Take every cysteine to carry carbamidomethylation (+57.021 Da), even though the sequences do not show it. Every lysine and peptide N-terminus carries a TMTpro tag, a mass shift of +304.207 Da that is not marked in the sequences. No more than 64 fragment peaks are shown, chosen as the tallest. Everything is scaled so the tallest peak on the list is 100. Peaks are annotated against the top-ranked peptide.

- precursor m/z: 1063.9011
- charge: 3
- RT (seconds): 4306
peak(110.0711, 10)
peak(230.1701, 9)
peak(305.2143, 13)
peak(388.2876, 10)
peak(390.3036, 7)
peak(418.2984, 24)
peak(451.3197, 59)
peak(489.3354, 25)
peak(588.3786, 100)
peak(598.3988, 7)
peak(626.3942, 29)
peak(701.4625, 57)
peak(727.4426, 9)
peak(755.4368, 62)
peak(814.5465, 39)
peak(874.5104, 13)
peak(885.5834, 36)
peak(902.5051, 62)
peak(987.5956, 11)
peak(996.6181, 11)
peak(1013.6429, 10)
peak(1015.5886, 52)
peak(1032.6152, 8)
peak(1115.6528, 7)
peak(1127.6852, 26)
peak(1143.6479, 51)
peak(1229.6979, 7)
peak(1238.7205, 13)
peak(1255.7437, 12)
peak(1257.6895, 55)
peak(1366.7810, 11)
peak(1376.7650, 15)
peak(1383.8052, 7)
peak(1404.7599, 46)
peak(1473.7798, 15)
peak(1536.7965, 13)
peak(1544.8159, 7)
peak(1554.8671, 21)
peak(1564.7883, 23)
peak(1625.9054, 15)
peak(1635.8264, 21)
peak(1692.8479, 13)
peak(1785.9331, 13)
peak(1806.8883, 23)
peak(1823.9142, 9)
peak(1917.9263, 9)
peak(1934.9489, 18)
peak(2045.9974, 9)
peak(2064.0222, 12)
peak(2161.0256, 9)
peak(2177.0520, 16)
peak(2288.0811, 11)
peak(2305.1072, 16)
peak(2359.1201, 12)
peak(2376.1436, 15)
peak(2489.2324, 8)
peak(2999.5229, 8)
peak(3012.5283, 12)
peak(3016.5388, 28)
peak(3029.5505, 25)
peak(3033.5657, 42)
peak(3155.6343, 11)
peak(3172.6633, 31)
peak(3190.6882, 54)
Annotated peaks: y2 = 588.3786, b5 = 902.5051, b4 = 755.4368, y1 = 451.3197, y3 = 701.4625, b8 = 1257.6895, b6 = 1015.5886, b7 = 1143.6479, b9 = 1404.7599, y4 = 814.5465, y5 = 885.5834, b3 = 626.3942, y7 = 1127.6852, b2 = 489.3354, b1 = 418.2984, b13 = 1806.8883, b10 = 1564.7883, y11 = 1554.8671, b11 = 1635.8264, b14 = 1934.9489, b16 = 2177.0520, b17 = 2305.1072, b18 = 2376.1436, a9 = 1376.7650, y12 = 1625.9054, intact tag = 305.2143, b12 = 1692.8479, y8-NH3 = 1238.7205, y13 = 1785.9331, a10 = 1536.7965, a5 = 874.5104, b18-NH3 = 2359.1201, y8 = 1255.7437, b17-NH3 = 2288.0811, y9-NH3 = 1366.7810, y6-NH3 = 996.6181, a6 = 987.5956, y6 = 1013.6429, imm H = 110.0711, b15-NH3 = 2045.9974, b14-NH3 = 1917.9263, a4 = 727.4426, b19 = 2489.2324, y9 = 1383.8052, a3 = 598.3988, a7 = 1115.6528, a8 = 1229.6979, a1 = 390.3036
Plausible peptides: {"LAHEFLQNFCAGNQQNQALLHK": "99%"}
Mods: only the fixed ones
Calculated mass: 3188.6799 Da
From protein: Inositol 1,4,5-trisphosphate-gated calcium channel ITPR1 (Itpr1, P29994)
Protein positions: 1236-1257
Neutral mass: 3188.681 Da
Order not fixed by the main ion series: none

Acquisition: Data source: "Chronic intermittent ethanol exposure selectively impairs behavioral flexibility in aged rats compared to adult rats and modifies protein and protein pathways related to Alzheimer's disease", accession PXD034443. Source species: Rattus norvegicus. Recorded for this sample: material: hippocampus; time: young adult (8 weeks old at start); tmt mix: ethanol gavage and water gavage rats; fraction: 17. Peptides were generated by digestion with trypsin. The instrument was Q Exactive HF.